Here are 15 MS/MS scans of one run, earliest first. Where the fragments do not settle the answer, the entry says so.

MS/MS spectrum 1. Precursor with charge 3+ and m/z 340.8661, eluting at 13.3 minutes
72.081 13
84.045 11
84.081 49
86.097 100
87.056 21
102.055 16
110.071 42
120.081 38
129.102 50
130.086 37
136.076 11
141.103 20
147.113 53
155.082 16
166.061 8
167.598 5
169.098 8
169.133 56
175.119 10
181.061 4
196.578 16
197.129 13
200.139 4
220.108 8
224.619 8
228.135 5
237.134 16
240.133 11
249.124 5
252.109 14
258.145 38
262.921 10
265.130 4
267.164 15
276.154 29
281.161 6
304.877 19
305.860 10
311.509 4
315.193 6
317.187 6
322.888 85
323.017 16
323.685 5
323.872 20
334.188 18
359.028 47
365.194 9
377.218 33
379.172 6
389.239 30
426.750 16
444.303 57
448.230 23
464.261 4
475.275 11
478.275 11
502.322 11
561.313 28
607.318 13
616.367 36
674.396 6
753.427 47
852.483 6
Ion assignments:
72.081 Imm-V
84.045 Imm-E-H2O
84.081 Imm-K-NH3
86.097 Imm-L/I
87.056 Imm-N
102.055 Imm-E
110.071 Imm-H
129.102 y1-H2O
130.086 y1-NH3
141.103 a2
147.113 y1
169.098 b2
258.145 y2-H2O
276.154 y2
317.187 y8^3
334.188 int(PVH)
365.194 int(HNL)
377.218 y6^2
389.239 y3
426.750 y7^2
448.230 int(PVHN)
464.261 int(VHNL)
475.275 y8^2
478.275 int(HNLL)
502.322 y4
561.313 int(PVHNL)
616.367 y5
674.396 int(PVHNLL)
753.427 y6
852.483 y7
Plausible peptides:
1) APVHNLLEK: very high
Modifications: none; Protein's organism: Sordaria macrospora; Residues the ladder does not order: none

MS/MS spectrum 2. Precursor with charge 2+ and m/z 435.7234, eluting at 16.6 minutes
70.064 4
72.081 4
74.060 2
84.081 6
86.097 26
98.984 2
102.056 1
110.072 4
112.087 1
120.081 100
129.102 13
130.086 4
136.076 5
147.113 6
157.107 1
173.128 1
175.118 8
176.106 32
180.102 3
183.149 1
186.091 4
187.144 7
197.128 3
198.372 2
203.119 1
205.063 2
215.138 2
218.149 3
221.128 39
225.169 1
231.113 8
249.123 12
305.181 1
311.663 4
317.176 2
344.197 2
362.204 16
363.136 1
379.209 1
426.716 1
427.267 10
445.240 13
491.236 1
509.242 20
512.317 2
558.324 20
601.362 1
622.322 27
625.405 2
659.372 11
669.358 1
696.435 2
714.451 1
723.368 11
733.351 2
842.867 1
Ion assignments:
74.060 Imm-T
84.081 Imm-K-NH3
86.097 Imm-L/I
120.081 Imm-F
129.102 y1-H2O
130.086 y1-NH3
147.113 y1
187.144 int(TI-CO)
197.128 int(TI-H2O)
205.063 int(M(ox)G)
215.138 int(TI)
218.149 y2
221.128 a2
231.113 b2-H2O
249.123 b2
305.181 y3
311.663 y6^2
344.197 b3-H2O
362.204 b3
426.716 precursor-H2O^2
445.240 y5-CH4SO
491.236 b4-H2O
509.242 b4
558.324 y6-CH4SO
622.322 y6
659.372 y7-CH4SO
723.368 y7
Plausible peptides:
1) FTIM(ox)GSAK: very high
Modifications: oxidation on M4; Protein's organism: Sordaria macrospora; Residues the ladder does not order: none

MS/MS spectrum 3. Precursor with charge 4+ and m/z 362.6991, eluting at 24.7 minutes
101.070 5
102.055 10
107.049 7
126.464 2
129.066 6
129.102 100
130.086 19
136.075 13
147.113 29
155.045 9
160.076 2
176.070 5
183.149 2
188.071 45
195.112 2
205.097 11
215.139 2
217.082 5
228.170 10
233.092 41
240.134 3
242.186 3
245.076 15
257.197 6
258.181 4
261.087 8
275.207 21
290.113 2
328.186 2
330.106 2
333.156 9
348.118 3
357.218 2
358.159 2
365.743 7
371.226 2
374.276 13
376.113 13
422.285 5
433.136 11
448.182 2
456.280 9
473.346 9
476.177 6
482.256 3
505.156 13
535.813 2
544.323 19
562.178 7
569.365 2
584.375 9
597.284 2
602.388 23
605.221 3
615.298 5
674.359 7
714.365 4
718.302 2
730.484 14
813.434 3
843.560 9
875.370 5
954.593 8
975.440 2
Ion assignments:
101.070 a2
102.055 Imm-E
129.066 b2
129.102 y1-H2O
130.086 y1-NH3
136.075 Imm-Y
147.113 y1
257.197 y2-H2O
258.181 y2-NH3
275.207 y2
328.186 int(EVV)
330.106 int(S(-h2o)YD-H2O)
348.118 int(S(-h2o)YD)
358.159 int(DEI)
365.743 y6^2
371.226 int(EIK)
374.276 y3
422.285 y7^2
448.182 a5
456.280 int(KEVV)
473.346 y4
476.177 b5
535.813 y9-NH3^2
544.323 y9^2
584.375 y5-H2O
602.388 y5
605.221 b6
718.302 b7
730.484 y6
843.560 y7
954.593 y8-H2O
975.440 b9
Plausible peptides:
1) GAS(-h2o)YDEIKEVVKK: moderate
2) GASYD(-h2o)EIKEVVKK: very low
The peaks do not settle the modification site.
Protein's organism: Sordaria macrospora

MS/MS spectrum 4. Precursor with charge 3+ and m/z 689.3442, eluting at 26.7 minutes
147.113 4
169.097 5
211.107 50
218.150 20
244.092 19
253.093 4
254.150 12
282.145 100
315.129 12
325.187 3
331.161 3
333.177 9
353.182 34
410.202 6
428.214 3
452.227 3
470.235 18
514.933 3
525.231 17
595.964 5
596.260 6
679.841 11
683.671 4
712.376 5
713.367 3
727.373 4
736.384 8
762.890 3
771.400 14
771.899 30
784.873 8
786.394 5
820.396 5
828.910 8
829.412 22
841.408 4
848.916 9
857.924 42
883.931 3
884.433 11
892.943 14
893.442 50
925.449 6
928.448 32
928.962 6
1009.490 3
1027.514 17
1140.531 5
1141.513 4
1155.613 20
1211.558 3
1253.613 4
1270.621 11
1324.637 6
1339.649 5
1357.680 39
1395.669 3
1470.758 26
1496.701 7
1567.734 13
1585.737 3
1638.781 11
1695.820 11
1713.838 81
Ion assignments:
147.113 y1
211.107 b2
218.150 y2
244.092 int(EN)
253.093 int(HD)
254.150 a3
282.145 b3
315.129 int(AAGD)
325.187 a4
331.161 int(SDK)
333.177 y3
353.182 b4
410.202 b5
452.227 y4-H2O
470.235 y4
525.231 b6
683.671 precursor-NH3^3
712.376 y6
727.373 y13-NH3^2
762.890 y14-NH3^2
771.400 y14^2
820.396 y15-NH3^2
828.910 y15^2
841.408 y7
848.916 y16-NH3^2
883.931 y17-H2O^2
884.433 y17-NH3^2
892.943 y17^2
928.448 y8
1027.514 y9
1155.613 y10
1253.613 y11-NH3
1339.649 y12-H2O
1357.680 y12
1470.758 y13
1695.820 y16-H2O
1713.838 y16
Plausible peptides:
1) LN(-nh3)AAGDAISDKVSENKHDAK: moderate

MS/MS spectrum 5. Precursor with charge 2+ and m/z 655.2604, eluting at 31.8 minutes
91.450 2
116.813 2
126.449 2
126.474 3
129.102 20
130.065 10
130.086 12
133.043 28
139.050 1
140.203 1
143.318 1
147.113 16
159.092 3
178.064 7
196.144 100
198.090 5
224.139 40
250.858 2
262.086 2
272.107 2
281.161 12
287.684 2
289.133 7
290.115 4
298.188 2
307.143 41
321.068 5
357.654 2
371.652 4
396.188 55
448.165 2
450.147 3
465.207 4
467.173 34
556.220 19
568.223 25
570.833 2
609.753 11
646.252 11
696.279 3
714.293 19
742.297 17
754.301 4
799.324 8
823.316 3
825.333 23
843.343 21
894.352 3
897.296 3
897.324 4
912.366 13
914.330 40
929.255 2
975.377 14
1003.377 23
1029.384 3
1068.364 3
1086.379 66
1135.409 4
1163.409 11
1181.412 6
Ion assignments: none made
Plausible peptides: not identified

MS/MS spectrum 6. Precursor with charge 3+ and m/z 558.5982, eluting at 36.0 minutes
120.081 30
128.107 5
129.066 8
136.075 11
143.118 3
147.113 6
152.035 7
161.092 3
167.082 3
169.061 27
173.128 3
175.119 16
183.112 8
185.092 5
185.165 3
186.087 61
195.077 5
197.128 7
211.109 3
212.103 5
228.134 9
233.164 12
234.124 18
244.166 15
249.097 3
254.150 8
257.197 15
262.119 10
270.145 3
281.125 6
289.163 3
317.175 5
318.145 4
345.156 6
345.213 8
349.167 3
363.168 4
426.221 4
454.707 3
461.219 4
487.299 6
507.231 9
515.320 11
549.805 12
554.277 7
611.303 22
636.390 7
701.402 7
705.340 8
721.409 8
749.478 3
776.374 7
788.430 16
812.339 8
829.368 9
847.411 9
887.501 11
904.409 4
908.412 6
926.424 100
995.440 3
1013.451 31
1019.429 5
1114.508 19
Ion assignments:
120.081 Imm-F
129.066 int(GA)
167.082 int(SP-H2O)
169.061 b2-NH3
175.119 y1
185.092 int(SP)
186.087 b2
228.134 int(IN)
234.124 int(NF-CO)
262.119 int(NF)
289.163 y2
345.156 int(NFT-H2O)
363.168 int(NFT)
426.221 y3
507.231 y9^2
554.277 y5
611.303 y6
812.339 y7-NH3
829.368 y7
926.424 y8
995.440 y9-H2O
1013.451 y9
1114.508 y10
Plausible peptides:
1) GQINFTSPW(diox)GGAHNR: high
Modifications: dioxidation on W9; Protein's organism: Sordaria macrospora; Residues the ladder does not order: G1-Q2, I3-F5, G11-A12

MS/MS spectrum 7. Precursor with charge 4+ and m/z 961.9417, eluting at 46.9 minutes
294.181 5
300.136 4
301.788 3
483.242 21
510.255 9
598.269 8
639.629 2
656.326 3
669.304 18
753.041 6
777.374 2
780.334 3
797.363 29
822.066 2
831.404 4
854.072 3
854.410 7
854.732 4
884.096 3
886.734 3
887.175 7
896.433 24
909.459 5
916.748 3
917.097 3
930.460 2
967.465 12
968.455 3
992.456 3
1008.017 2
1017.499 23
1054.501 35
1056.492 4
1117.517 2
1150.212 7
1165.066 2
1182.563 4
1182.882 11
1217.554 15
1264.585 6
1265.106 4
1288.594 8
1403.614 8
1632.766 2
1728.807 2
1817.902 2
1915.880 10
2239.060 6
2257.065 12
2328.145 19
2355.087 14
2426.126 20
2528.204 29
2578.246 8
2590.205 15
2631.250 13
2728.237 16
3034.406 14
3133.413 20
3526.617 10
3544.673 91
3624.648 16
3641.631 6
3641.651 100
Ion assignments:
294.181 int(PPV)
300.136 b3
483.242 y4
510.255 int(PPVSE)
598.269 y5
669.304 y6
780.334 y7-NH3
797.363 y7
896.433 y8
967.465 y9
1054.501 y10
1150.212 y32^3
1182.563 y33^3
1217.554 y11
1264.585 y23^2
1288.594 y12
1403.614 y13
1632.766 b32-H3PO4^2
2528.204 y23
3133.413 y29
3544.673 y34-H3PO4
3624.648 y34-H2O
Plausible peptides:
1) MAPPVSEPNLGGS(ph)PPRNHQAPVQDAYSAVQADGHNR: moderate
2) MAPPVS(ph)EPNLGGSPPRNHQAPVQDAYSAVQADGHNR: very low
The peaks do not settle the modification site.

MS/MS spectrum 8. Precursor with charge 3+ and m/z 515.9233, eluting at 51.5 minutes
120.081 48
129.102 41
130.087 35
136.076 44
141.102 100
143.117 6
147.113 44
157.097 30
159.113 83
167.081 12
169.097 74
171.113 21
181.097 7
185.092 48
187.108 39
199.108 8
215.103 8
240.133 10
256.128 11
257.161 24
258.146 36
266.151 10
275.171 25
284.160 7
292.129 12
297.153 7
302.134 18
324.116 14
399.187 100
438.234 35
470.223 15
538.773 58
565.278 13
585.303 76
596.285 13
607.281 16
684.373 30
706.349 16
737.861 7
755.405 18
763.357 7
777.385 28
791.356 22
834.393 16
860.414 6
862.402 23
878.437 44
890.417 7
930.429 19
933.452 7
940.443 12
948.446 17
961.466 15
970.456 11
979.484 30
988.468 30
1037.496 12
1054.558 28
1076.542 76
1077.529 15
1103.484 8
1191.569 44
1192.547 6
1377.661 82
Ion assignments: none made
Plausible peptides: unassigned

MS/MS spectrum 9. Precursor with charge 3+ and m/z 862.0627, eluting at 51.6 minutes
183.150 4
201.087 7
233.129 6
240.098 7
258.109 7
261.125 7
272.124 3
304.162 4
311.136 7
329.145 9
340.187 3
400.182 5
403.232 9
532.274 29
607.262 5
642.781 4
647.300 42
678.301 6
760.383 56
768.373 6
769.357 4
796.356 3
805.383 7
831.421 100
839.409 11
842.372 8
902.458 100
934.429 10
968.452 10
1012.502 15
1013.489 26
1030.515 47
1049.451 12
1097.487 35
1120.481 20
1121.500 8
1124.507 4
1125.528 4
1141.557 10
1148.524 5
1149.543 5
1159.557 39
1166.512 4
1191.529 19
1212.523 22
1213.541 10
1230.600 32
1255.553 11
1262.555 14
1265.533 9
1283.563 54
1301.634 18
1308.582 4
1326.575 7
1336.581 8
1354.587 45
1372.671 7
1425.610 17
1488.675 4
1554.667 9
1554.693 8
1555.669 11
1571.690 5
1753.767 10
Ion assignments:
201.087 int(AE)
233.129 a2
240.098 int(EQ-H2O)
258.109 int(EQ)
261.125 b2
272.124 int(AAE)
304.162 y2
311.136 int(AEQ-H2O)
329.145 int(AEQ)
340.187 int(PLE)
400.182 int(AAEQ)
403.232 y3
532.274 y4
647.300 y5
760.383 y6
768.373 b6
831.421 y7
839.409 b7
902.458 y8
968.452 b8
1012.502 y9-H2O
1013.489 y9-NH3
1030.515 y9
1097.487 b9
1141.557 y10-H2O
1159.557 y10
1212.523 b10
1230.600 y11
1255.553 a11
1265.533 b11-H2O
1283.563 b11
1301.634 y12
1336.581 b12-H2O
1354.587 b12
1372.671 y13
1425.610 b13
1554.667 b14
1555.669 b14 13C
1753.767 b16
Plausible peptides:
1) YPLEQHAEEN(deam)AAAEQAALDEVER: very high
Modifications: deamidation on N10; Protein's organism: Sordaria macrospora; Residues the ladder does not order: Y1-P2, L3-H6, E22-R23

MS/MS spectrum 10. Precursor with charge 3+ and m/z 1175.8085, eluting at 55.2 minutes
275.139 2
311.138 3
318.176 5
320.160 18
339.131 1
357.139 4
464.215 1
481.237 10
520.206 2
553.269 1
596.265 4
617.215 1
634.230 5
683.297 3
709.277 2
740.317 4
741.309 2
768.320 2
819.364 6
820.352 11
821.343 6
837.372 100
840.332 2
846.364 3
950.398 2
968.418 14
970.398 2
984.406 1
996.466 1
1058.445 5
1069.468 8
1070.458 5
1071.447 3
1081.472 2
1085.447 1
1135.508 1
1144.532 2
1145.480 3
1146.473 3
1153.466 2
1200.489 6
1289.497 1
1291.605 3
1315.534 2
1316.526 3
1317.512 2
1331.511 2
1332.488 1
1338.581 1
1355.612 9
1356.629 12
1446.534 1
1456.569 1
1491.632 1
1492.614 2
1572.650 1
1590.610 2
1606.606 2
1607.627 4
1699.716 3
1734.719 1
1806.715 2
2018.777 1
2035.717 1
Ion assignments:
318.176 y3
320.160 b3
357.139 int(PGSD)
464.215 y4-NH3
481.237 y4
520.206 int(PGSDY)
596.265 y5
683.297 y6
740.317 y7
819.364 y8-H2O
820.352 y8-NH3
821.343 b7-H2O
837.372 y8
950.398 y9-H2O
968.418 y9
1069.468 y10
1200.489 y11
1315.534 y12
1456.569 b28-H2O^2
1491.632 b13
1606.606 y15
1734.719 b16
Plausible peptides:
1) GYVMSDWNAQHTTN(deam)GAANSGM(ox)DMTMPGSDYNGK: low
2) GYVM(ox)SDWNAQHTTN(deam)GAANSGMDMTMPGSDYNGK: very low
3) GYVMSDW(ox)NAQHTTN(deam)GAANSGMDMTMPGSDYNGK: very low
The peaks do not settle the modification site.

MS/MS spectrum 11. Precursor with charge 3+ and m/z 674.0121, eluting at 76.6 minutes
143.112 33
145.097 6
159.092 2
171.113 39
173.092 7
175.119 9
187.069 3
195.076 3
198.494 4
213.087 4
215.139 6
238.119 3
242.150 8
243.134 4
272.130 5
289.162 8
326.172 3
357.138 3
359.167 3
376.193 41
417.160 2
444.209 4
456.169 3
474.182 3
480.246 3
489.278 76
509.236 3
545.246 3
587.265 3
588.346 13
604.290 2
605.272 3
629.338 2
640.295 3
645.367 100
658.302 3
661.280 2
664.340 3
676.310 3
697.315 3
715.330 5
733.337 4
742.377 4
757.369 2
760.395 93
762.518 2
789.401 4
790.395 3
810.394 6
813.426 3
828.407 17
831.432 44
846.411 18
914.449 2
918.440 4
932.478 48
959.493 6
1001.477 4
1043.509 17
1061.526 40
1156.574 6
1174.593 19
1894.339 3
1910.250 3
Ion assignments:
145.097 int(TA-CO)
171.113 b2
173.092 int(TA)
175.119 y1
187.069 int(AN(deam))
215.139 int(TL)
242.150 b3
243.134 int(IE)
289.162 y2
359.167 y3-NH3
376.193 y3
417.160 int(ETAD)
444.209 b5
489.278 y4
588.346 y5
645.367 y6
715.330 b8-H2O
733.337 b8
742.377 y7-H2O
760.395 y7
813.426 y8-H2O
828.407 b9-H2O
831.432 y8
932.478 y9
1043.509 y10-H2O
1061.526 y10
Plausible peptides:
1) AVAN(deam)STSTLIETADGVLSNR: high
Modifications: deamidation on N4; Protein's organism: Sordaria macrospora; Residues the ladder does not order: A1-V2, N4-S5, T6-T8

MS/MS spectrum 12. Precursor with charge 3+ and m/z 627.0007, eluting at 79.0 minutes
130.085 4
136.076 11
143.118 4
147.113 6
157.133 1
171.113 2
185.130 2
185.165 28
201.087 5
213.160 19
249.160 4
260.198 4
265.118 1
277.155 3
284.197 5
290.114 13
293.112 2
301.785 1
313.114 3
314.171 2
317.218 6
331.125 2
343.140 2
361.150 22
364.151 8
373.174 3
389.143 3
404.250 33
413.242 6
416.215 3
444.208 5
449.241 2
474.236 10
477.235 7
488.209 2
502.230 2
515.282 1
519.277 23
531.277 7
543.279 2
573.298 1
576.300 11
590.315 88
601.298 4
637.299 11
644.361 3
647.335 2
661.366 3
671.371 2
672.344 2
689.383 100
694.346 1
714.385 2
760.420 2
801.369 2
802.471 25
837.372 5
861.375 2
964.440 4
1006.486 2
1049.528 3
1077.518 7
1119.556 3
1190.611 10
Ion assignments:
130.085 y1-NH3
136.076 Imm-Y
143.118 int(VA-CO)
147.113 y1
157.133 int(LA-CO)
171.113 int(VA)
185.130 int(LA)
185.165 a2
201.087 int(AE)
213.160 b2
249.160 int(YL-CO)
260.198 y2
265.118 int(EY-CO)
277.155 int(YL)
284.197 b3
293.112 int(EY)
314.171 int(LAE)
317.218 y3
331.125 int(ADSG)
364.151 int(AEY)
373.174 int(VADS)
389.143 int(AN(-nh3)GY)
404.250 y4
413.242 b4
477.235 int(LAEY)
519.277 y5
573.298 y6-NH3
576.300 b5
590.315 y6
671.371 b6-H2O
672.344 y7-NH3
689.383 b6
760.420 b7
802.471 y8
1049.528 a10
1077.518 b10
1119.556 y11
1190.611 b11
Plausible peptides:
1) VLAEYLAN(-nh3)GYLVADSGLK: moderate

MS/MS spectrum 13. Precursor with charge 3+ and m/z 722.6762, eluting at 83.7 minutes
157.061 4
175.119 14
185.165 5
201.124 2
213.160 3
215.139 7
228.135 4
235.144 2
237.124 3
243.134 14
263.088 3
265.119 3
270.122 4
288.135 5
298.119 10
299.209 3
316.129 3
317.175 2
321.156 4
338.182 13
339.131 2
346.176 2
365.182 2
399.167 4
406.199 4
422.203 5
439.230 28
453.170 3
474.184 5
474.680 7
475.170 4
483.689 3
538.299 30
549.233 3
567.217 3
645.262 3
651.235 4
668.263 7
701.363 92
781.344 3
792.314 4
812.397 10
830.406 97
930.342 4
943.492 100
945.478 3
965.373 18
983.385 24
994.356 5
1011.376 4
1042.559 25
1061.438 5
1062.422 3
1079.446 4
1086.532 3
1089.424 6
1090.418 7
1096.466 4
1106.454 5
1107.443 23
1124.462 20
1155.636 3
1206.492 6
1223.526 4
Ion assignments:
175.119 y1
185.165 int(LV-CO)
201.124 int(VT)
213.160 int(LV)
215.139 int(LE-CO)
237.124 int(TY-CO)
243.134 int(LE)
265.119 int(TY)
288.135 a2
298.119 b2-H2O
316.129 b2
321.156 y2-NH3
338.182 y2
365.182 int(N(-nh3)GPL)
399.167 b3-H2O
406.199 int(LEY)
422.203 y3-NH3
439.230 y3
538.299 y4
645.262 b5
701.363 y5
812.397 y6-H2O
830.406 y6
943.492 y7
983.385 a9
994.356 b9-NH3
1011.376 b9
1042.559 y8
1096.466 a10
1106.454 b10-H2O
1107.443 b10-NH3
1124.462 b10
1155.636 y9
1206.492 b11-NH3
1223.526 b11
Plausible peptides:
1) EWTNNDN(-nh3)GPLVLEYVTYR: low
2) EWTN(-nh3)NDNGPLVLEYVTYR: very low
3) EWTNN(-nh3)DNGPLVLEYVTYR: very low
The peaks do not settle the modification site.

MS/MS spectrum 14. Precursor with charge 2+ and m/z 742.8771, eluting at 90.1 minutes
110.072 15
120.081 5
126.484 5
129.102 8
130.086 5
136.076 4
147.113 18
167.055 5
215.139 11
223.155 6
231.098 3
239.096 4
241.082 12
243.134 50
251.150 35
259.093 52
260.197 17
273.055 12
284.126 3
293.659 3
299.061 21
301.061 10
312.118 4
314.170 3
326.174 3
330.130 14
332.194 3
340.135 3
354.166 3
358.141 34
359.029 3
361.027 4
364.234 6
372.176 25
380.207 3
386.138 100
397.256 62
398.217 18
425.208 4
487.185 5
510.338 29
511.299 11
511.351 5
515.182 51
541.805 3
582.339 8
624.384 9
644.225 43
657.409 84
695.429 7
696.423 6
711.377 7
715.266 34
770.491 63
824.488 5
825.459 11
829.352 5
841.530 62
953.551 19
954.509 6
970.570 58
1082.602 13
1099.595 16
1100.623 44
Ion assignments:
110.072 Imm-H
120.081 Imm-F
129.102 y1-H2O
130.086 y1-NH3
147.113 y1
215.139 int(EL-CO)
223.155 int(LH-CO)
231.098 int(EE-CO)
241.082 int(EE-H2O)
243.134 int(EL)
251.150 int(LH)
259.093 int(EE)
260.197 y2
273.055 b2
312.118 int(EEA-H2O)
314.170 int(EAI)
330.130 int(EEA)
354.166 int(ELE-H2O)
358.141 a3
364.234 int(LHL)
372.176 int(ELE)
386.138 b3
397.256 y3
398.217 int(FLH)
487.185 a4
510.338 y4
511.299 int(IFLH)
515.182 b4
541.805 y9-NH3^2
644.225 b5
657.409 y5
715.266 b6
770.491 y6
841.530 y7
953.551 y8-NH3
970.570 y8
1082.602 y9-NH3
Plausible peptides:
1) C(pyrocam)ELEEAIFLHLK: moderate

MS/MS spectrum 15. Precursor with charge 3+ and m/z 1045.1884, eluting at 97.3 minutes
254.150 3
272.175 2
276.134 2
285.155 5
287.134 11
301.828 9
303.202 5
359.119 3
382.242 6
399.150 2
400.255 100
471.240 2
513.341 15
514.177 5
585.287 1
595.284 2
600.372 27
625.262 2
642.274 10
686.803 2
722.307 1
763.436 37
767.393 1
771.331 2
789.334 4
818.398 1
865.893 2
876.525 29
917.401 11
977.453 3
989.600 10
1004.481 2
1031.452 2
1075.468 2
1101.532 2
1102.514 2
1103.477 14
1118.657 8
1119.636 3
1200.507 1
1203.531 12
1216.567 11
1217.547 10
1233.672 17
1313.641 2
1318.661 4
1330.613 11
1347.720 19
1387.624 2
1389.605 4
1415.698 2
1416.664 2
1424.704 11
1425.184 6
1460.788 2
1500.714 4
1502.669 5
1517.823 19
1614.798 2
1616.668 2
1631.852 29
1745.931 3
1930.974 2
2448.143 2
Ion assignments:
254.150 int(PVG)
276.134 int(FQ)
285.155 int(ING)
287.134 b3
303.202 y3
359.119 int(NDE)
382.242 y4-H2O
399.150 int(PN(deam)GE)
400.255 y4
513.341 y5
514.177 int(PN(deam)GED)
600.372 y6
642.274 int(PN(deam)GEDK)
686.803 b12-NH3^2
763.436 y7
876.525 y8
989.600 y9
1075.468 b10
1118.657 y10
1203.531 b11
1233.672 y11
1347.720 y12
1389.605 b12
1415.698 y25-NH3^2
1460.788 y13
1502.669 b13
1517.823 y14
1631.852 y15
Plausible peptides:
1) TANPN(deam)GEDKFQWINGLNDELLYSLPVGK: high
2) TANPNGEDKFQ(deam)WINGLNDELLYSLPVGK: very low
The peaks do not settle the modification site.
Modifications: deamidation on N5; Protein's organism: Sordaria macrospora; Residues the ladder does not order: T1-N3, P4-F10, V26-K28

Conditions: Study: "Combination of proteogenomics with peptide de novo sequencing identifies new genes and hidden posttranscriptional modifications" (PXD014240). The sample under study is from Sordaria macrospora. Experimental condition: strain: R19027 (wild type); genotype: wild type; genome: PRJNA391581; material: mycelium; time: 7 days; medium: BMM liquid medium; method: trypsin digestion, pH 8. The enzyme used for digestion was trypsin.